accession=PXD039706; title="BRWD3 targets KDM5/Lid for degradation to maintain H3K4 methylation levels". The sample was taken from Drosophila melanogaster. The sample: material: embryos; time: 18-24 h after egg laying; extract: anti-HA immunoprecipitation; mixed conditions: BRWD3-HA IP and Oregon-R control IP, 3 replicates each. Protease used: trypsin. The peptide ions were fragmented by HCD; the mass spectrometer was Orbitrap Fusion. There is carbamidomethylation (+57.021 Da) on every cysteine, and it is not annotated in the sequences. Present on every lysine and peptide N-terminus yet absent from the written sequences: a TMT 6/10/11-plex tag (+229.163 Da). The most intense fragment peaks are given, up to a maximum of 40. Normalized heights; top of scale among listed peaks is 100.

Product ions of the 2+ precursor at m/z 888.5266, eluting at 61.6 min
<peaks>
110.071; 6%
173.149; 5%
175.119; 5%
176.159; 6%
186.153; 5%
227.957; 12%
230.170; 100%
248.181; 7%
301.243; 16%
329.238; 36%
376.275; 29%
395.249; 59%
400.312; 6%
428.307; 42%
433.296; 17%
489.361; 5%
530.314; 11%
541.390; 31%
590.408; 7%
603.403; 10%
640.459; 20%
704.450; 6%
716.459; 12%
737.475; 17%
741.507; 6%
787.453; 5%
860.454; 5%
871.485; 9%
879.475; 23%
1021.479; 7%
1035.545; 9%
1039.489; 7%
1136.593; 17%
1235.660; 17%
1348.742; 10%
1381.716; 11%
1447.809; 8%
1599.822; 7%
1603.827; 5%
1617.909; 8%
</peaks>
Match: VVIVTGCNTGIGK
Chance of being right: 99%
Alternative assignments: nothing close
Modifications: only the fixed ones
Backbone bonds with an ion: 9 of 12
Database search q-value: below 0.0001
Precursor neutral mass: 1775.039 Da
Assignments: y(1) = 376.275, y(2) = 433.296, y(4) = 603.403, y(5) = 704.450, y(8) = 1035.545, y(9) = 1136.593, y(10) = 1235.660, y(11) = 1348.742, y(12) = 1447.809, b(1) = 329.238, b(2) = 428.307, b(3) = 541.390, b(4) = 640.459, b(5) = 741.507, a(1) = 301.243, a(2) = 400.312, tag ion = 230.170